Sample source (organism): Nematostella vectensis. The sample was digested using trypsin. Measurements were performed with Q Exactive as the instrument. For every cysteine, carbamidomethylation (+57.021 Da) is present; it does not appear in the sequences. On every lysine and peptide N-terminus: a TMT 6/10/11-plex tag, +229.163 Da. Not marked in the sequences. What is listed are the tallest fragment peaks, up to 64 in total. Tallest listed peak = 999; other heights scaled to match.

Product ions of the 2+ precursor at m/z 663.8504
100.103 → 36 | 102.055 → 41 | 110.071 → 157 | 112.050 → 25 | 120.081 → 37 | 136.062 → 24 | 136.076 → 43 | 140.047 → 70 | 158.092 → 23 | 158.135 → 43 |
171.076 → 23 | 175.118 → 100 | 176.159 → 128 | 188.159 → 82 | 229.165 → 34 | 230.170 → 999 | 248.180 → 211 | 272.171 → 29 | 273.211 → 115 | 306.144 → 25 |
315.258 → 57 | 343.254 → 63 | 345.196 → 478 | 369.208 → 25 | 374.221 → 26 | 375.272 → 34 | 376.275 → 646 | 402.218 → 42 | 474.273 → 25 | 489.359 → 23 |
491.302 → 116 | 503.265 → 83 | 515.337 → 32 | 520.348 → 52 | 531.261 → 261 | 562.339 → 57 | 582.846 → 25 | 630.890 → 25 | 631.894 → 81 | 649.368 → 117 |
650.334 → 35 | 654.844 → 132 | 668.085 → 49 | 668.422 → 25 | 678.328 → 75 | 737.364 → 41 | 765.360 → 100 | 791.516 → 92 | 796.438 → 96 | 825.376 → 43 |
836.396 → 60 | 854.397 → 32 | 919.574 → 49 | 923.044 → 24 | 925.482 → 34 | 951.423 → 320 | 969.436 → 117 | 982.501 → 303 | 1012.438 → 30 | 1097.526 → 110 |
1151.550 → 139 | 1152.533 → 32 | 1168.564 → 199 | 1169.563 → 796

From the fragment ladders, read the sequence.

Precursor: m/z 663.8504; charge: 2+; neutral mass: 1325.686 Da.

y series, C-terminal end first, starting from the mass of water plus a proton (19.018):
y1 376.275: +357.257 = K(+229.16)
y2 491.302: +115.027 = D
y3 562.339: +71.037 = A
y4 649.368: +87.029 = S
y5 796.438: +147.070 = F
y6 925.482: +129.044 = E
y7 982.501: +57.019 = G
What remains between the final y ion and the whole peptide (MH+)? 344.19 = D with the terminal +229.16

b ions: N-terminus first, starting mass one proton (1.007):
b1 345.196: +344.189 = D with the terminal +229.16
b2 402.218: +57.022 = G
b3 531.261: +129.043 = E
b4 678.328: +147.067 = F
b5 765.360: +87.032 = S
b6 836.396: +71.036 = A
b7 951.423: +115.027 = D
Remaining mass between the last b ion and MH+ - H2O: 357.26 = K(+229.16)

The matching sequence is DGEFSADK, which has a calculated mass of 1325.687 Da.

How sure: 0.99
Annotated peaks: 376.28 is y1, 491.30 is y2, 562.34 is y3, 649.37 is y4, 796.44 is y5, 925.48 is y6, 982.50 is y7, 345.20 is b1, 402.22 is b2, 531.26 is b3, 678.33 is b4, 765.36 is b5, 836.40 is b6, 951.42 is b7, 474.27 is y2-NH3, 374.22 is a2, 503.27 is a3, 650.33 is a4, 737.36 is a5, 654.84 is precursor-H2O²⁺, 306.14 is int. FSA, 102.06 is Imm-E, 120.08 is Imm-F, 230.17 is whole tag